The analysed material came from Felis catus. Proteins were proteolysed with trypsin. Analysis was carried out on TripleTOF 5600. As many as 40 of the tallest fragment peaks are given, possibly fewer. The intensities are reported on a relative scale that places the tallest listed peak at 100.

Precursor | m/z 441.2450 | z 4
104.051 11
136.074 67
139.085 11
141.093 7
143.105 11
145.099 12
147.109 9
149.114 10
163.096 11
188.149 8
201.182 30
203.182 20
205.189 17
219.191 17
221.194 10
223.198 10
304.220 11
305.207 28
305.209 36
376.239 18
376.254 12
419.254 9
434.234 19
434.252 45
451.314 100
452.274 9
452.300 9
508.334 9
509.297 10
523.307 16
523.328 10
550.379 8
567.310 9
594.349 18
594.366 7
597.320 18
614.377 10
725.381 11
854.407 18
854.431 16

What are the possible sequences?
1. [iTRAQ8plex]-EYQELMNVK[iTRAQ8plex] (prob. 99%)

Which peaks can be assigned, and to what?
451.314: y1
550.379: y2
434.252: b1
597.320: b2
725.381: b3
854.431: b4
104.051: M immonium
136.074: Y immonium